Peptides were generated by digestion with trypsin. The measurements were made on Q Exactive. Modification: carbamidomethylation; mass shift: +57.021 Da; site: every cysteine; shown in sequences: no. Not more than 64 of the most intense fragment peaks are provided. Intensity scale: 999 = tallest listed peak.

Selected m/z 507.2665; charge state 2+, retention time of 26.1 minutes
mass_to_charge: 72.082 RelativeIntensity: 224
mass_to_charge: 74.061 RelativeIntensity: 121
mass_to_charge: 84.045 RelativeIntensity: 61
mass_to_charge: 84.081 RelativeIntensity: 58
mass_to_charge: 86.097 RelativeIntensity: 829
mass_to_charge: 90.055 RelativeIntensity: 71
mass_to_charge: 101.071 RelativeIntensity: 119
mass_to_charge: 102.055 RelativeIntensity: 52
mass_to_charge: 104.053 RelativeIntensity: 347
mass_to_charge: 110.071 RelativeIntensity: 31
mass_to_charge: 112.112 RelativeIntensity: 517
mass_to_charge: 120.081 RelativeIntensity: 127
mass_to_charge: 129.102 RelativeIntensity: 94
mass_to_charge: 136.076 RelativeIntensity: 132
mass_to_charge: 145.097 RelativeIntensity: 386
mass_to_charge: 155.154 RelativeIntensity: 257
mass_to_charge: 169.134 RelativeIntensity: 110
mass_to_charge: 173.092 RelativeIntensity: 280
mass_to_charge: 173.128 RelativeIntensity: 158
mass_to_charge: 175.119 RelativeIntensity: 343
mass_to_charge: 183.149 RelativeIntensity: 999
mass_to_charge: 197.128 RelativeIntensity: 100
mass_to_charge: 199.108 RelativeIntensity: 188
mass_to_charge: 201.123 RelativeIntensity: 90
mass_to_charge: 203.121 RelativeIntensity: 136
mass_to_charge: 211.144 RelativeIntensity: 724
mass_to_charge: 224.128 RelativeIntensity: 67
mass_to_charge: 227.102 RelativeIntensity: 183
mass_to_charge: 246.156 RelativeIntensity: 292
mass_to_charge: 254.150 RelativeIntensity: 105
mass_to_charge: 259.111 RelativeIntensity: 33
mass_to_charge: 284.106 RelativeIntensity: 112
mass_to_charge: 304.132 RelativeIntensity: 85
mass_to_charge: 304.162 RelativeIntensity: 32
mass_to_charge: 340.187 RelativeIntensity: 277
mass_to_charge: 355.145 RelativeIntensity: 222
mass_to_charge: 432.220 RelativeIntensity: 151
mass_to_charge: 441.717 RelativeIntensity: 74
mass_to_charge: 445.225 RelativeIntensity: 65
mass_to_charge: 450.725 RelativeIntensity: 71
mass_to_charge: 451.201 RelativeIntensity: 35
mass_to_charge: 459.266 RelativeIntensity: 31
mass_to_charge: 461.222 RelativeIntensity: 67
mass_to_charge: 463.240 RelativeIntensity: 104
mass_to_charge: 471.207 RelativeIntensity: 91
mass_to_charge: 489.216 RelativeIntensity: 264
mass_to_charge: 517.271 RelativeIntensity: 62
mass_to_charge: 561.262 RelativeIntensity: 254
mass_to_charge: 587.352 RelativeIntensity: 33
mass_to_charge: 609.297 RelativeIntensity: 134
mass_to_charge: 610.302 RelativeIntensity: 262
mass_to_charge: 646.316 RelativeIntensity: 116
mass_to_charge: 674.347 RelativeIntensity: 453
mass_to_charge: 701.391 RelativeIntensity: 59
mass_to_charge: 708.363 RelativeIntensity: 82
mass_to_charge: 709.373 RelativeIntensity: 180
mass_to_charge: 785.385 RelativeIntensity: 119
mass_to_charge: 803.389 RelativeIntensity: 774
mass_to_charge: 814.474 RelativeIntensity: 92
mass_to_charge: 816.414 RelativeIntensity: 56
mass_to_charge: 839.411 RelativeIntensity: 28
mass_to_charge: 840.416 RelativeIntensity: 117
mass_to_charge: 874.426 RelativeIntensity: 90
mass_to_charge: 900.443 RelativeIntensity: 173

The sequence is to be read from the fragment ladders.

The 2+ precursor ion, m/z 507.2665, has neutral mass 1012.518 Da.

Reading from the C-terminal end, the y series starts at water plus a proton (19.018):
y1 175.119: +156.101 = R
y2 246.156: +71.037 = A
y(n) 432.220: +186.064 = maybe W, or A + D, or E + G; order not shown
y(n) 561.262: +129.042 = E
y(n) 674.347: +113.085 = L/I
y(n) 803.389: +129.042 = E
y(n) 900.443: +97.054 = P
Last y ion to MH+: 113.08 = L/I

For the b series, read from the N-terminus and start from a proton (1.007):
b2 211.144: +210.137 = maybe L/I + P; order not shown
b3 340.187: +129.043 = E
b(n) 839.411: +499.224 = an unassigned stretch
End of the b ladder to MH+ - H2O: 156.10 = R

So far the sequence reads LPELE<186.064>AR, with masses in place of the unread parts. Read L as L or I.

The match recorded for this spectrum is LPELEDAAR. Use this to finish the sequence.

- DA: calculated 186.064, observed 186.064
Peptide mass: 1012.519 Da (calculated).

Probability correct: 99%
Marked peaks: [(183.149, "a2"), (86.097, "imm. L/I"), (803.389, "y7"), (211.144, "b2"), (674.347, "y6"), (175.119, "y1"), (246.156, "y2"), (340.187, "b3"), (561.262, "y5"), (199.108, "int(PE-CO)"), (227.102, "int(PE)"), (900.443, "y8"), (432.220, "y4"), (785.385, "y7-H2O"), (441.717, "y8-H2O 2+"), (450.725, "y8 2+"), (84.045, "imm. E-H2O"), (102.055, "imm. E"), (839.411, "b8")]